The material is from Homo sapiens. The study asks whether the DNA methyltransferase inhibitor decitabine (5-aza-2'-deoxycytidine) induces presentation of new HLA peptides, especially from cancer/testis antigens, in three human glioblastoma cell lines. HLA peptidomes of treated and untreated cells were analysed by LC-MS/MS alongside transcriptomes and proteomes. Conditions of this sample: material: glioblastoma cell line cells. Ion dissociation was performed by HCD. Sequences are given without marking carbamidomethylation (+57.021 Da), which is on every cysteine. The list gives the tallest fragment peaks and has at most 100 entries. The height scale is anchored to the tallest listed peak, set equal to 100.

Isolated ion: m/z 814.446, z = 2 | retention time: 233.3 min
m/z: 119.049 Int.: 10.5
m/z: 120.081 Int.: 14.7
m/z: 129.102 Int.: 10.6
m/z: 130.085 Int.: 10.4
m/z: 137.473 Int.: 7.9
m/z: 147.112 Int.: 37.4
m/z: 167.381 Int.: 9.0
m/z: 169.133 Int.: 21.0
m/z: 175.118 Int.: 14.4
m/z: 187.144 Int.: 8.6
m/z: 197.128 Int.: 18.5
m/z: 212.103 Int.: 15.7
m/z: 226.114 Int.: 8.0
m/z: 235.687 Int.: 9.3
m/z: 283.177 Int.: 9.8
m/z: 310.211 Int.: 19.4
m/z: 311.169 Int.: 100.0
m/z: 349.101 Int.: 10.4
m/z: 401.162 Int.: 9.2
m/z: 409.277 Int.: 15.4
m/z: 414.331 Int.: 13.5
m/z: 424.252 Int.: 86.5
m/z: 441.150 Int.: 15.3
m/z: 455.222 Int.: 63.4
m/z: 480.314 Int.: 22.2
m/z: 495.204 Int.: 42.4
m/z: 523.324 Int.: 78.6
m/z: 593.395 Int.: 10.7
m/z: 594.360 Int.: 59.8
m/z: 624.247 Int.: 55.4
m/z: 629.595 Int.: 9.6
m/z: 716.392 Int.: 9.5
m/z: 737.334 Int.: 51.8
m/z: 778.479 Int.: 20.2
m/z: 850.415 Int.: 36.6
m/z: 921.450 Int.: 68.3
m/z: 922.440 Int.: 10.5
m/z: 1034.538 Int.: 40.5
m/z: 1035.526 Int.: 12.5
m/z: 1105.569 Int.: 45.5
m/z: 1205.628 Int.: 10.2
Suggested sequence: (+43.01)-APVLVALALIECGMK (99%)
Modifications: carbamylation on the N-terminus; Molecular formula: C72H126N18O20S2; Matched intensity: 78%; Backbone bonds with an ion: 11 of 14; Organism: Homo sapiens
Ion assignments:
129.102: y_1-H2O
130.085: y_1-NH3
147.112: y_1
169.133: int. PV-CO
197.128: int. PV
212.103: b_2
283.177: a_3
310.211: int. PVL
311.169: b_3
349.101: int. CGM
409.277: int. PVLV
424.252: b_4
480.314: int. PVLVA
495.204: y_4
523.324: b_5
594.360: b_6
624.247: y_5
737.334: y_6
778.479: b_8
850.415: y_7
921.450: y_8
1034.538: y_9
1105.569: y_10